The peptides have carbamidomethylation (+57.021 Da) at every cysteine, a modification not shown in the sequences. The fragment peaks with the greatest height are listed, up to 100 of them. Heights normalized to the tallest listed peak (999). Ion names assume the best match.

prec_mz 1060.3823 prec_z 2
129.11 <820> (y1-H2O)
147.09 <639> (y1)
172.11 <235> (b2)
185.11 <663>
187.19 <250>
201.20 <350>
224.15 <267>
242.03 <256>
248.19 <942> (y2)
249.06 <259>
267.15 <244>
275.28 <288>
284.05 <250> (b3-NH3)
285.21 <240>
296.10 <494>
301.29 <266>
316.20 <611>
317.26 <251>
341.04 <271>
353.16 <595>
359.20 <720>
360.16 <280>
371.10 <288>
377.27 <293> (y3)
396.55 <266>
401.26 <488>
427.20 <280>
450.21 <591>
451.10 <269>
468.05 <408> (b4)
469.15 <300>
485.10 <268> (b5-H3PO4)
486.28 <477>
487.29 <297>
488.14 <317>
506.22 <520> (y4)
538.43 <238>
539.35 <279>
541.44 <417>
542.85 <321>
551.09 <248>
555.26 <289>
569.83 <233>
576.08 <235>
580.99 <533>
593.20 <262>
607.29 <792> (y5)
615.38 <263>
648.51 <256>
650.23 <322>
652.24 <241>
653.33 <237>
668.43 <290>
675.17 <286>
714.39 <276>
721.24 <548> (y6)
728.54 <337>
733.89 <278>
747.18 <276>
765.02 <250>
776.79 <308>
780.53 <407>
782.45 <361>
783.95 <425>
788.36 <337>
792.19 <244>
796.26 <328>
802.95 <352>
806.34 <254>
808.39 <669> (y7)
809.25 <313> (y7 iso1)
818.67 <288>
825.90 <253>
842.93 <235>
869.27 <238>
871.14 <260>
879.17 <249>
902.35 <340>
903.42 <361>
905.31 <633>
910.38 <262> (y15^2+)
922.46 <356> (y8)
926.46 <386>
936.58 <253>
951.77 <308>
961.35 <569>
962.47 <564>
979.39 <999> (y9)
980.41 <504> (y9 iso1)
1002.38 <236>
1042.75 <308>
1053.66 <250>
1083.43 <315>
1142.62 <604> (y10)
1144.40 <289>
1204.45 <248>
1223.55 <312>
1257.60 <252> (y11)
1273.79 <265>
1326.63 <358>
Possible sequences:
1. NGES(+79.97)DLS(+79.97)DYGNSNTEETK (90%)
2. NGESDLS(+79.97)DY(+79.97)GNSNTEETK (5%)
PTMs: phosphorylation on S4 and phosphorylation on S7
Molecular formula: C77H120N22O44P2
Mass error: +9.3 ppm
Intensity explained: 27%
Backbone bonds with an ion: 14 of 17
Protein match: Protein BFR2 (BFR2, Q06631)
Position in protein: 38-55
Species: Saccharomyces cerevisiae

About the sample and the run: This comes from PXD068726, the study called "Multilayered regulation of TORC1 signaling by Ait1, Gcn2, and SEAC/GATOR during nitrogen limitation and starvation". The analysed material came from Saccharomyces cerevisiae. Digestion enzyme: trypsin. Which instrument? Orbitrap Fusion Lumos. Fragment tolerance: 0.5 m/z.